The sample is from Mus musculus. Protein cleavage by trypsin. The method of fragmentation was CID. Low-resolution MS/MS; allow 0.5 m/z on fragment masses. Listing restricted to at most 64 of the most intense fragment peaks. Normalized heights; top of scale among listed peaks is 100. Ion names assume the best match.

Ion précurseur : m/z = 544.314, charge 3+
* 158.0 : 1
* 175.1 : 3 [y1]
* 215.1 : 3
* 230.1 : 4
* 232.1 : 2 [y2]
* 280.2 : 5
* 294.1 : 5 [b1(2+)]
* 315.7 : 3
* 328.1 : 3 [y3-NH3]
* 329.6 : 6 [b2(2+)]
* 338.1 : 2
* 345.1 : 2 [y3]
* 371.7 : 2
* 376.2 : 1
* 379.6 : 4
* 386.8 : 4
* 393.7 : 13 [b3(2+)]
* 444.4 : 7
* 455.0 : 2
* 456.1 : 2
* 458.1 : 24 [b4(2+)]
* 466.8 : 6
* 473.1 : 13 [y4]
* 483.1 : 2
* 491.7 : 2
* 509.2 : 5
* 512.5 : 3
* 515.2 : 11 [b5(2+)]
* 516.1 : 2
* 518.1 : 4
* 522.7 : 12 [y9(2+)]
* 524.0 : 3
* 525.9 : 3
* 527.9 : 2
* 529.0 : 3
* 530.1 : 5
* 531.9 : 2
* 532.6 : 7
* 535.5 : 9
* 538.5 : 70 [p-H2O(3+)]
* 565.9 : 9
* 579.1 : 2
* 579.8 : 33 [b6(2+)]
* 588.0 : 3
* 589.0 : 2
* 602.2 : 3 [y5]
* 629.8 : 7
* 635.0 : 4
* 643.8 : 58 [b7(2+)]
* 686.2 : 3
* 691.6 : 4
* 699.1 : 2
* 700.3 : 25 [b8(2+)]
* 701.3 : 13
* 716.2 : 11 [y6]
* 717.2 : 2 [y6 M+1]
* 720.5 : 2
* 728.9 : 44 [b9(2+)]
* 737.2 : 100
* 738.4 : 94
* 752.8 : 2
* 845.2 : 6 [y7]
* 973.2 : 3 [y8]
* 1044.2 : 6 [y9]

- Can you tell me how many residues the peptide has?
  Residue count: 10.

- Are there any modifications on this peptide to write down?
  Yes. On the peptide: a TMT 6/10/11-plex tag on the N-terminus and a TMT 6/10/11-plex tag on K1.

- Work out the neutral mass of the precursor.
  1629.920 Da. Working: subtract the proton mass 1.00728 from the m/z, then multiply by 3.

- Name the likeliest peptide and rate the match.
  (tmt)-K(tmt)AQENEQIGR
Conf.: 99%

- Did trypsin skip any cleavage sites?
  Missed after K1; count 1.

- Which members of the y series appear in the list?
  y1, y2, y3, y4, y5, y6, y7, y8 and y9.